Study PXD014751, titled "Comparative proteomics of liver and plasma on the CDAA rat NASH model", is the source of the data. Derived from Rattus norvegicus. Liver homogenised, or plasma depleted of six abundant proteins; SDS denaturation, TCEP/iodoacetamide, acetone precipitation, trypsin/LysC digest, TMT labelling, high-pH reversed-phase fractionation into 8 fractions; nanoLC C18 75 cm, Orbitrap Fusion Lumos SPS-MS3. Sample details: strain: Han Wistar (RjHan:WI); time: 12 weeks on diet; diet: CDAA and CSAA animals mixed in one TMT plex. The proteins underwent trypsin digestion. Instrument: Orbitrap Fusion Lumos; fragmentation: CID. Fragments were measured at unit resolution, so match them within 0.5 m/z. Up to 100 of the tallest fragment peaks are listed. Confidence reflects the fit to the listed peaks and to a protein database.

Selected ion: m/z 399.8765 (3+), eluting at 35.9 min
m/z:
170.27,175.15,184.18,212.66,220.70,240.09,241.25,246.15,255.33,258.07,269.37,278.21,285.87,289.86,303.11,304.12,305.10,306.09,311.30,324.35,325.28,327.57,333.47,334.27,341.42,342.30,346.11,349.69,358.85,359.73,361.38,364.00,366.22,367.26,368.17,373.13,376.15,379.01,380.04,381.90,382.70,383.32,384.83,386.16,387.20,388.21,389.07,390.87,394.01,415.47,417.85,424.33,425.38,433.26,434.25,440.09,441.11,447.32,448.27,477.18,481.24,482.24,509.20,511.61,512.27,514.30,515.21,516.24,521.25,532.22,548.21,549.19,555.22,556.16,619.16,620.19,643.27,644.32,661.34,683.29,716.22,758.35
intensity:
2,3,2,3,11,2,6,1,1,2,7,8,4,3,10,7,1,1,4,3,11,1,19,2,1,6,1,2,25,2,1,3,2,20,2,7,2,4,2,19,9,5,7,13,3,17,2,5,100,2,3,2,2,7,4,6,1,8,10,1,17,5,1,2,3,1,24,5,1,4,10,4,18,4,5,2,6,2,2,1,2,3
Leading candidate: (tmt)-GVEQN(deam)HQR (prob. 95%)
Elemental formula: C46[13C]4H81N16[15N]O17; Monoisotopic mass: 1196.6101 Da; Mass error: -2.0 ppm; Share of listed intensity explained: 44%; Protein: Protein sel-1 homolog 1 (Sel1l, Q80Z70); Protein positions: 389-396; Species: Rattus norvegicus; Residues the ladder does not order: G1-V2
Ion assignments:
y_1	175.15
y_3++	220.70
y_4++	278.21
y_2	303.11
b_2	386.16
b_2 13C	387.20
precursor-H2O+++	394.01
y_3	440.09
y_3 13C	441.11
y_7-H2O++	447.32
b_6++	448.27
b_7++	512.27
b_3	515.21
b_3 13C	516.24
y_4	555.22
y_4 13C	556.16
b_4	643.27
b_4 13C	644.32
b_5	758.35